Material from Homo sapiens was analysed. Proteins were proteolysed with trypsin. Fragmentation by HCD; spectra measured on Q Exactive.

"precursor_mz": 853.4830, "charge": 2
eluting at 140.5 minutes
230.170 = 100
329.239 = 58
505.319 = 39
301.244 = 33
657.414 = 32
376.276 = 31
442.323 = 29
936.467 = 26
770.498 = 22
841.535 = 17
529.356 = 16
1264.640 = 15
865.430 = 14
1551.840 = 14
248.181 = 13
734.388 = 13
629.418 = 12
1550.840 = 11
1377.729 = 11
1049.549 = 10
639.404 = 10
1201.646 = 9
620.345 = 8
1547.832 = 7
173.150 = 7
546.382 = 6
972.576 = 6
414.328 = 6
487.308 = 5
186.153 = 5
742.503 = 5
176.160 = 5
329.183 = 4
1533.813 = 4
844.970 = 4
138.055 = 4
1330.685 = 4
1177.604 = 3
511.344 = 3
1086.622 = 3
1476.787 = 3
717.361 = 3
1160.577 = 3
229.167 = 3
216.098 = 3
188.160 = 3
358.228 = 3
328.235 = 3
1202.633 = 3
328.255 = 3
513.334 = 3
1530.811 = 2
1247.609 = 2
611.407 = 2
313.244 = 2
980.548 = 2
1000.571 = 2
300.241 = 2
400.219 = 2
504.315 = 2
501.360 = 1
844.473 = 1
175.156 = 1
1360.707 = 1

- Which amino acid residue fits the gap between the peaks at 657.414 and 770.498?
  The observed gap, 113.084, agrees with the residue mass of leucine or isoleucine (L/I), 113.084.

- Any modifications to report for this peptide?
  Yes, as follows: a TMT 6/10/11-plex tag on the N-terminus and a TMT 6/10/11-plex tag on K11.

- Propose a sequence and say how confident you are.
  1) [TMT6plex]-VISQIAMNDEK[TMT6plex]: 99%

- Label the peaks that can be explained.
  230.170 [whole tag]; 329.239 [b1+]; 505.319 [y2+]; 301.244 [a1+]; 657.414 [b4+]; 376.276 [y1+]; 442.323 [b2+]; 936.467 [y6+]; 770.498 [b5+]; 841.535 [b6+]; 529.356 [b3+]; 1264.640 [y9+]; 865.430 [y5+]; 734.388 [y4+]; 629.418 [a4+]; 1377.729 [y10+]; 1049.549 [y7+]; 639.404 [b4-H2O+]; 1201.646 [b9+]; 620.345 [y3+]; 972.576 [b7+]; 414.328 [a2+]; 487.308 [y2-H2O+]; 742.503 [a5+]; 329.183 [internal-ISQ]; 844.970 [precursor-NH3++]; 1330.685 [b10+]; 1177.604 [y8+]; 511.344 [b3-H2O+]; 1086.622 [b8+]; 717.361 [y4-NH3+]; 1160.577 [y8-NH3+]; 216.098 [internal-SQ]; 1247.609 [y9-NH3+]; 400.219 [internal-SQIA]; 501.360 [a3+]; 844.473 [precursor-H2O++]; 1360.707 [y10-NH3+]

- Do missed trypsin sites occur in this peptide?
  No missed cleavages.

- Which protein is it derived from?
  Sodium-dependent phosphate transport protein 2B (SLC34A2, O95436), residues 282 to 292.

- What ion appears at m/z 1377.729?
  The peak at m/z 1377.729 is y10+: the last 10 residues (ISQIAMNDEK), charge 1+.